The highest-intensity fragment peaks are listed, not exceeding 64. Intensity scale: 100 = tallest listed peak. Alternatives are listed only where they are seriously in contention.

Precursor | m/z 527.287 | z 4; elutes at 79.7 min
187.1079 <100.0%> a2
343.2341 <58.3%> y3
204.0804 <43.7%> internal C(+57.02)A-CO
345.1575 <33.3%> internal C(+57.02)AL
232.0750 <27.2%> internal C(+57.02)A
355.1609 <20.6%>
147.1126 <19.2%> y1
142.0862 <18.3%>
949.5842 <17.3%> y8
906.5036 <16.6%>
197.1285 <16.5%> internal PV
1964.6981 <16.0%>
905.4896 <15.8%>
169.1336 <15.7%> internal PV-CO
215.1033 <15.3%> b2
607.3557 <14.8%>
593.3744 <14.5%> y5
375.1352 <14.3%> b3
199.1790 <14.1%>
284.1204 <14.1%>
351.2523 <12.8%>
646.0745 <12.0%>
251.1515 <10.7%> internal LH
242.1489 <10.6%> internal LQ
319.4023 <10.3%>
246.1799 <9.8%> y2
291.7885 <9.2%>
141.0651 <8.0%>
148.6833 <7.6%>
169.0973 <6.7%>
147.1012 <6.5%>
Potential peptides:
1. DVC(+57.02)ALLQDEIDKLHLPVK: high, 90%
Elemental formula: C93H156N24O29S
Calculated monoisotopic mass: 2105.1191 Da
Backbone bonds with an ion: 7 of 17
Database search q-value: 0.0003
Protein match: Phosphotransferase (MMYC01_203869, A0A175W7P0)
Position in protein: 185-202
Neutral mass: 2105.119 Da

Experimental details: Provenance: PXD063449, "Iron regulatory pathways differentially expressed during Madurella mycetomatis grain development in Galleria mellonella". The sample is from Madurella mycetomatis. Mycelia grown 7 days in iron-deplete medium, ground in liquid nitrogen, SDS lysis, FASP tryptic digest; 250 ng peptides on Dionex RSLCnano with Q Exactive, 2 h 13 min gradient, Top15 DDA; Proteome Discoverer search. Sample details: strain: MM55; material: mycelia; treatment: iron limitation; time: 7 days; medium: iron-deplete yeast nitrogen base with glucose and glutamine, pH 6.5; extract: SDS lysate, FASP tryptic digest. Protease: trypsin. The spectra come from Q Exactive, and fragmentation was by HCD.